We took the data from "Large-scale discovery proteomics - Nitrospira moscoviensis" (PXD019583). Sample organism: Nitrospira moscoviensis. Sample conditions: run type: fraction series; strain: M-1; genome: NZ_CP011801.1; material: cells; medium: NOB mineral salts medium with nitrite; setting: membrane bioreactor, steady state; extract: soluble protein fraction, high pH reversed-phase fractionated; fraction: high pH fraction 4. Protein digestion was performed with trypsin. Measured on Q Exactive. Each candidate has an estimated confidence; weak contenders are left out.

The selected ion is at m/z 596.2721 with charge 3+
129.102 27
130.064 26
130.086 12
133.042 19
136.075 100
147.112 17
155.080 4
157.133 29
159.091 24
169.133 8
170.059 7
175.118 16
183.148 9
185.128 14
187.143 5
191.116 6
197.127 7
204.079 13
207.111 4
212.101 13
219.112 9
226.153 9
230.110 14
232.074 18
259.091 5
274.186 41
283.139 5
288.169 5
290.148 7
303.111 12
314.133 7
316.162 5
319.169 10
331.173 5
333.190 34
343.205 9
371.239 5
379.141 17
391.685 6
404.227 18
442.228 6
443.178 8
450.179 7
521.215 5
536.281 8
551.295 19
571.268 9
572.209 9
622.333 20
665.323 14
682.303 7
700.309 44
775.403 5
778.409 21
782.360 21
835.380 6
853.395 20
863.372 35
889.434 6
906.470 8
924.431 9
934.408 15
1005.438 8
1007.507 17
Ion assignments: 136.08 = imm. Y, 700.31 = b6, 863.37 = b7, 333.19 = y2, 129.10 = y1-H2O, 159.09 = imm. W, 782.36 = y6, 622.33 = y5, 853.40 = y7, 551.30 = y4, 133.04 = imm. C(cam), 404.23 = y3, 232.07 = int AC[+57.0215], 147.11 = y1, 379.14 = int C[+57.0215]AF, 934.41 = b8, 204.08 = int AC[+57.0215]-CO, 130.09 = y1-NH3, 303.11 = int AAC[+57.0215], 219.11 = int AF, 924.43 = y8, 571.27 = b5, 226.15 = b2, 443.18 = int PTDE, 1005.44 = b9, 450.18 = int AC[+57.0215]AF, 290.15 = int AFA, 314.13 = int PTD, 682.30 = b6-H2O, 442.23 = b4, 191.12 = int AF-CO, 391.69 = y6^2, 835.38 = a7, 316.16 = y2-NH3, 259.09 = int EE
Best match: KPTDEEYAAC[+57.0215]AFAWK, probability 99%
PTMs: carbamidomethylation on C10
Molecular formula: C81H115N19O25S
Calculated mass: 1785.8032 Da
Error: -4.9 ppm
Share of listed intensity explained: 65%
Bond coverage: 12 of 14
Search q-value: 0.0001
From protein: Bifunctional purine biosynthesis protein PurH (purH, A0A0K2GBZ2)
Organism: Nitrospira moscoviensis
Residues whose order the peaks leave open: K1-P2, T3-D4
Probably co-isolated: AITQLEFDVR, 2+, precursor 596.32. Ions: 175.12 = y1, 185.13 = b2, 274.19 = y2, 536.28 = y4, 665.32 = y5, 778.41 = y6, 1007.51 = y8